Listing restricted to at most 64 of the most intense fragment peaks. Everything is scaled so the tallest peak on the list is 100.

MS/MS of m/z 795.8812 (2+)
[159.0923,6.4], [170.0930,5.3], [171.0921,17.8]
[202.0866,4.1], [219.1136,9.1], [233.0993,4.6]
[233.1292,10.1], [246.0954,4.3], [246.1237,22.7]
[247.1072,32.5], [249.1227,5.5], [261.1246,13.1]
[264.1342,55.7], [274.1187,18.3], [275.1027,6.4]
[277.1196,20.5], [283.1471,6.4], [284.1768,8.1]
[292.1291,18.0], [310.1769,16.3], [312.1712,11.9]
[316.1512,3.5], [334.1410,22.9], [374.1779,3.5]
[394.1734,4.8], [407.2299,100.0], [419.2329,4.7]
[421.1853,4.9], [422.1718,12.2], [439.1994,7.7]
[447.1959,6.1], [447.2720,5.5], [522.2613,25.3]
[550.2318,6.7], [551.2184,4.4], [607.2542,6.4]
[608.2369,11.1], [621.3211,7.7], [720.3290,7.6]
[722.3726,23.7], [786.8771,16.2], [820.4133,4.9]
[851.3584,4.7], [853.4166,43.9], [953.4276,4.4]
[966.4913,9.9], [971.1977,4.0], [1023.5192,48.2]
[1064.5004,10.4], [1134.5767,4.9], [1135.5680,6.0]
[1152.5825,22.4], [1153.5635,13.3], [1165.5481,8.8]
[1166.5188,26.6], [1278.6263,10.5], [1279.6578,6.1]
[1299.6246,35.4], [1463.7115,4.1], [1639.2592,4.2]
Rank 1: QYFEGIMTVDPYK
ID confidence: 99%
Other candidates: -
Elemental formula: C74H107N15O22S | Theoretical neutral mass: 1589.7436 Da | Bond coverage: 10 of 12 | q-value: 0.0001 | Neutral mass: 1589.748 Da | Residues the ladder does not order: Q1-Y2, Y12-K13
Peak annotations:
[159.0923,6.4] = ?, [170.0930,5.3] = ?, [171.0921,17.8] = ?
[202.0866,4.1] = ?, [219.1136,9.1] = ?, [233.0993,4.6] = ?
[233.1292,10.1] = PY-28 internal, [246.0954,4.3] = ?, [246.1237,22.7] = ?
[247.1072,32.5] = ?, [249.1227,5.5] = FE-28 internal, [261.1246,13.1] = PY internal
[264.1342,55.7] = a2, [274.1187,18.3] = b2-18, [275.1027,6.4] = b2-17
[277.1196,20.5] = FE internal, [283.1471,6.4] = ?, [284.1768,8.1] = ?
[292.1291,18.0] = b2, [310.1769,16.3] = y2, [312.1712,11.9] = ?
[316.1512,3.5] = TVD internal, [334.1410,22.9] = FEG internal, [374.1779,3.5] = ?
[394.1734,4.8] = ?, [407.2299,100.0] = y3, [419.2329,4.7] = ?
[421.1853,4.9] = b3-18, [422.1718,12.2] = b3-17, [439.1994,7.7] = b3
[447.1959,6.1] = ?, [447.2720,5.5] = ?, [522.2613,25.3] = y4
[550.2318,6.7] = b4-18, [551.2184,4.4] = b4-17, [607.2542,6.4] = b5-18
[608.2369,11.1] = b5-17, [621.3211,7.7] = y5, [720.3290,7.6] = b6-18
[722.3726,23.7] = y6, [786.8771,16.2] = p-18(2+), [820.4133,4.9] = ?
[851.3584,4.7] = ?, [853.4166,43.9] = y7, [953.4276,4.4] = ?
[966.4913,9.9] = y8, [971.1977,4.0] = ?, [1023.5192,48.2] = y9
[1064.5004,10.4] = ?, [1134.5767,4.9] = ?, [1135.5680,6.0] = ?
[1152.5825,22.4] = y10, [1153.5635,13.3] = ?, [1165.5481,8.8] = ?
[1166.5188,26.6] = b10-18, [1278.6263,10.5] = ?, [1279.6578,6.1] = ?
[1299.6246,35.4] = y11, [1463.7115,4.1] = ?, [1639.2592,4.2] = ?

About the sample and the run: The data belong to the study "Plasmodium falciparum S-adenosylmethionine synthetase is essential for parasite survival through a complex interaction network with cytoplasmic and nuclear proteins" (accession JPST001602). Recorded for this sample: organism: Plasmodium falciparum; strain: NF54; extract: streptavidin pull-down of biotinylated proteins; method: nanoLC-MS/MS Orbitrap Exploris 480 DDA positive mode. Protease used: trypsin. Fragmentation: HCD.